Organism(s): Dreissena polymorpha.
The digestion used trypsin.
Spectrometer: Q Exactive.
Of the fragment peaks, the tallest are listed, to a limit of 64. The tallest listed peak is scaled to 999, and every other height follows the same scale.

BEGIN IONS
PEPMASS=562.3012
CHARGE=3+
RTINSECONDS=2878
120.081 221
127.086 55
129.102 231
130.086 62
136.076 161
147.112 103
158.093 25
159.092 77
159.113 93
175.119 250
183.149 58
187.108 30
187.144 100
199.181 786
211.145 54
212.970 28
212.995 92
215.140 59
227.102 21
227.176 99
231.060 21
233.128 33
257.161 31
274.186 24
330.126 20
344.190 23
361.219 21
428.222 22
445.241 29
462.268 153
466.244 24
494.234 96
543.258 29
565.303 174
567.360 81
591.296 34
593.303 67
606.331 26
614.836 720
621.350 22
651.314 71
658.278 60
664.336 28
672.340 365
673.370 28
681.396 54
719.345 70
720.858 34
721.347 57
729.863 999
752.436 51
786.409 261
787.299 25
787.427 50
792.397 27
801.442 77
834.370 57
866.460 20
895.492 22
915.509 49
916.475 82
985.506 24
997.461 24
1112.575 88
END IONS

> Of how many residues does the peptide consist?
The peptide is 15 residues long.

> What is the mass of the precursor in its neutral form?
Mass (neutral) 1683.882 Da, computed as (m/z − 1.00728) × 3.

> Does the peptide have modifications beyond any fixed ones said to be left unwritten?
No, none.

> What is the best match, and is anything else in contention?
1) LIDDVGRDEPITSVR (near certain)

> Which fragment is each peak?
158.093	y1-NH3
159.113	SV-CO internal
175.119	y1
183.149	PI-CO internal
187.108	SV internal
187.144	IT-CO internal
199.181	a2
211.145	PI internal
215.140	IT internal
227.102	EP internal
227.176	b2
231.060	DD internal
257.161	y2-NH3
274.186	y2
344.190	y3-NH3
361.219	y3
428.222	DVGR internal
445.241	y4-NH3
462.268	y4
565.303	y10++
614.836	y11++
720.858	y13-H2O++
721.347	y13-NH3++
729.863	y13++
786.409	y14++
801.442	y7
916.475	y8
1112.575	y10-NH3